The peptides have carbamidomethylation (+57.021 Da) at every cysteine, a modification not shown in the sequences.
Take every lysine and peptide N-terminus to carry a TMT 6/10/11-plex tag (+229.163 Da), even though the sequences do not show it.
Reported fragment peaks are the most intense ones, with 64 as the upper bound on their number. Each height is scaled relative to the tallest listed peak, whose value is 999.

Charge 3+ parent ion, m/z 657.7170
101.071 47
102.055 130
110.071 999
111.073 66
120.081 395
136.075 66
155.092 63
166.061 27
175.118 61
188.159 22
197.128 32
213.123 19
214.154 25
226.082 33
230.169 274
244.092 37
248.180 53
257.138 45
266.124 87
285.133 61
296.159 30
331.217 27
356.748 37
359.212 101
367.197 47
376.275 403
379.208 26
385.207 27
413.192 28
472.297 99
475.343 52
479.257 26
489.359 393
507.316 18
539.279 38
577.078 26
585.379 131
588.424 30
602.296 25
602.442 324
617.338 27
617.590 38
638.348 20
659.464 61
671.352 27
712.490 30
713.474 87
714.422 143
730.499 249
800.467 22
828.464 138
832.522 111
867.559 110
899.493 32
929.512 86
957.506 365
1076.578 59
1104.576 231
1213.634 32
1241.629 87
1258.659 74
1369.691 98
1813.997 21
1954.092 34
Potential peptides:
#1 ELLENEFHQILK 99%
Mods: only the fixed ones
Monoisotopic mass: 1970.1243 Da
Share of listed intensity explained: 82%
Bonds covered: 11 of 11
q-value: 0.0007
Taxon: Homo sapiens
Peak assignments:
110.07	H immonium
376.28	y1
120.08	F immonium
489.36	y2
957.51	b6
602.44	y3
230.17	tag ion
730.50	y4
1104.58	b7
714.42	b4
828.46	b5
585.38	b3
102.06	E immonium
867.56	y5
359.21	b1
472.30	b2
1369.69	b9
266.12	int. HQ
1241.63	b8
713.47	y4-NH3
929.51	a6
111.07	H immonium isotope
285.13	int. FH
1076.58	a7
101.07	Q immonium
257.14	int. FH-CO
244.09	int. EN
226.08	int. EN-H2O
1213.63	a8
712.49	y4-H2O
413.19	int. FHQ
331.22	a1
379.21	int. HQI
800.47	a5

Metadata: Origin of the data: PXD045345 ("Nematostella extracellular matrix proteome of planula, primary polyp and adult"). Biological source: Nematostella vectensis. The enzyme used for digestion was trypsin. Data acquired on Q Exactive.